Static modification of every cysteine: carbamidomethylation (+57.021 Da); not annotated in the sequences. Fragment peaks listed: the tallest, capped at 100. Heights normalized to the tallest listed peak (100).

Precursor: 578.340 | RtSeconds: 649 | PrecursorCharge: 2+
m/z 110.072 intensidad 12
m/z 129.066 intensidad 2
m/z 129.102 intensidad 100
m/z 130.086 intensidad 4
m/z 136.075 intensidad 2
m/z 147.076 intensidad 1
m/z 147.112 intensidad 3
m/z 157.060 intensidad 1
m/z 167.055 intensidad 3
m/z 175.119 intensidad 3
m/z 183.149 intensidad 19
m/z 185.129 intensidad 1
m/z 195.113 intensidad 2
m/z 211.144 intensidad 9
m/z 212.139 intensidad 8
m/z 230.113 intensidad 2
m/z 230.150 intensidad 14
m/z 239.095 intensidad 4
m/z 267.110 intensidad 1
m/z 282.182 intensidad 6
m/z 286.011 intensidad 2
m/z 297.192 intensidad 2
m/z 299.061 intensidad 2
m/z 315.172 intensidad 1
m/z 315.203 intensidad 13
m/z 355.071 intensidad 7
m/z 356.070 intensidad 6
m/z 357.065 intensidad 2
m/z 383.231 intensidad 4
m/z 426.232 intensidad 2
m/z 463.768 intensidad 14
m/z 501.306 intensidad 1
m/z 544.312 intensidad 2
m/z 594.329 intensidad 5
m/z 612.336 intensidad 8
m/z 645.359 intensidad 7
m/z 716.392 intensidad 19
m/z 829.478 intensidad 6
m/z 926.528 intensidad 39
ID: TKPLATTQPAK (0.99)
Chemical formula: C51H90N14O16
Calculated mass: 1154.6659 Da
Intensity explained: 74%
Bond coverage: 7 of 10
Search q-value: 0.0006
From protein: Microtubule-associated protein 4 (MAP4, P27816)
Residues: 701-711
Precursor neutral mass: 1154.665 Da
Order not shown by the fragments: T1-K2, T7-Q8, P9-A10
Annotation: 129.102 y1-H2O, 130.086 y1-NH3, 147.112 y1, 212.139 b2-H2O, 230.150 b2, 282.182 int PLA, 297.192 y3-H2O, 315.203 y3, 383.231 int PLAT, 426.232 y4-NH3, 463.768 y9++, 544.312 y5, 612.336 int PLATTQ, 645.359 y6, 716.392 y7, 829.478 y8, 926.528 y9

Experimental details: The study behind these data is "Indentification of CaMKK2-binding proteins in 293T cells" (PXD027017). Sample organism: Homo sapiens. The sample: strain: HEK293T; material: cells; genotype: Flag empty vector; treatment: pull-down control (Flag empty vector); extract: anti-Flag immunoprecipitate. Digestion: trypsin. For these measurements the instrument was Q Exactive and fragmentation was done by HCD.